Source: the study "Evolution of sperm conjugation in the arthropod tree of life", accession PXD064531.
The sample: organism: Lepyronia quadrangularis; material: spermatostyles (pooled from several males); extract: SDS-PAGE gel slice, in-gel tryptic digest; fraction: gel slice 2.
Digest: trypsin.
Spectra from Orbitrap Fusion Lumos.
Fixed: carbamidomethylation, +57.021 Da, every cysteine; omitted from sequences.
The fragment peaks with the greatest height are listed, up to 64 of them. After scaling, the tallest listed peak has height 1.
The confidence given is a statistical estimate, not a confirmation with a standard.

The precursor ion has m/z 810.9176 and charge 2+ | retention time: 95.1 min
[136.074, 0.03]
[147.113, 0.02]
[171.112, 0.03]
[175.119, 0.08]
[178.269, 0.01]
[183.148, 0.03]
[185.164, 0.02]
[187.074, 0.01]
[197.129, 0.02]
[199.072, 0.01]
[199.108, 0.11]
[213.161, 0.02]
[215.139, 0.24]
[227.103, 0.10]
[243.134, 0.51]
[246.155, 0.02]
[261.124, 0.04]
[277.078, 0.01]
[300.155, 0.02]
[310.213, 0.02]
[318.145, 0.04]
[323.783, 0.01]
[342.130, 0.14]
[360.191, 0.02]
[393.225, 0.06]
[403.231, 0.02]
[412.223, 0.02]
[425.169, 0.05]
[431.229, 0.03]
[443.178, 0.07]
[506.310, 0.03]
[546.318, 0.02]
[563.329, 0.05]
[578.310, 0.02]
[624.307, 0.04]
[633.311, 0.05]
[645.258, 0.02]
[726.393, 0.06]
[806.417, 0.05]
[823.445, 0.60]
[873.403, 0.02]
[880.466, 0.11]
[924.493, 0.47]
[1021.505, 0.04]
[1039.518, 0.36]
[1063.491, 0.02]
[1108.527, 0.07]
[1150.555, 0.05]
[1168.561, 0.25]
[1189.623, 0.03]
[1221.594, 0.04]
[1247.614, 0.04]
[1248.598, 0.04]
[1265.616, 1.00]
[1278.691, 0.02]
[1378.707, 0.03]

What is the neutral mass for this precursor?
Using (m/z − 1.00728) × 2, the mass is 1619.821 Da.

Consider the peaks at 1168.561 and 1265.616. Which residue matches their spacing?
The residue matching the gap of 97.055 is proline (P), residue mass 97.053.

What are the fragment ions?
175.119	y1
246.155	y2
393.225	y3
506.310	y4
563.329	y5
726.393	y6
823.445	y7
412.223	y7 2+
924.493	y8
1039.518	y9
1168.561	y10
1265.616	y11
633.311	y11 2+
1378.707	y12
243.134	b2
806.417	y7-NH3
1021.505	y9-H2O
1150.555	y10-H2O
1247.614	y11-H2O
1248.598	y11-NH3
624.307	y11-H2O 2+
215.139	a2
171.112	int GI
199.108	int TP
227.103	int PE
261.124	int PY
318.145	int PYG
342.130	int PED
431.229	int PYGI
443.178	int PEDT
136.074	Y immonium

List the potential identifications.
IEIPEDTPYGIFAR
Chance of being right: 99%
Could also be: -

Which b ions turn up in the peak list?
b2.

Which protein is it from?
ZP domain-containing protein (g.4862, A0A1B6H2N8, Cuerna arida), residues 6 to 19.

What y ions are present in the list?
y1, y2, y3, y4, y5, y6, y7, y8, y9, y10, y11 and y12.

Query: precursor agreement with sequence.
The calculated m/z equals 810.9170; accordingly, the error equals +0.7 ppm.